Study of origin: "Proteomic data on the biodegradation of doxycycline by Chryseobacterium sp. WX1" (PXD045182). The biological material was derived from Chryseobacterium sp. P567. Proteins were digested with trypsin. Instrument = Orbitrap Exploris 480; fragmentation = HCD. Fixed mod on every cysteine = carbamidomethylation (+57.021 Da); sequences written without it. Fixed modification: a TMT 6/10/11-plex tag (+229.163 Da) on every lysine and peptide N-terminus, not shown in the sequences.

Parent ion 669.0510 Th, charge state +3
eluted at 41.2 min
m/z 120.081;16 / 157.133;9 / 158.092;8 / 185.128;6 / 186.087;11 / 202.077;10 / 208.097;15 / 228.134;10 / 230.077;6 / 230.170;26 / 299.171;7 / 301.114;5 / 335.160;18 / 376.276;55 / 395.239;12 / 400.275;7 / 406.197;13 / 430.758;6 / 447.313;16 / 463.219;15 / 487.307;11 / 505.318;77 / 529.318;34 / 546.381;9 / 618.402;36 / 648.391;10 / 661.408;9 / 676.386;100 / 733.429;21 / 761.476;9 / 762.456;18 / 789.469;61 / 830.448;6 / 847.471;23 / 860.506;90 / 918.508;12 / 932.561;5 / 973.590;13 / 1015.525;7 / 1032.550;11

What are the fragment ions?
376.276 [y1], 505.318 [y2], 618.402 [y3], 733.429 [y4], 847.471 [y5], 918.508 [y6], 1032.550 [y7], 400.275 [b2], 529.318 [b3], 676.386 [b4], 789.469 [b5], 860.506 [b6], 973.590 [b7], 487.307 [y2-18], 830.448 [y5-17], 1015.525 [y7-17], 648.391 [a4], 761.476 [a5], 157.133 [int. IA-28], 158.092 [int. NA-28], 185.128 [int. IA], 186.087 [int. NA], 228.134 [int. IN], 230.077 [int. ND], 299.171 [int. AIN], 301.114 [int. AND], 120.081 [immonium F], 230.170 [intact tag]

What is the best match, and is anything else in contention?
* GIEFIAINANDIEK 0.99

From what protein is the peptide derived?
Thioredoxin family protein (EG352_11390, A0A1Z3W4M0, Chryseobacterium indologenes), residues 70 to 83; it is shared, with other genes numbering 2.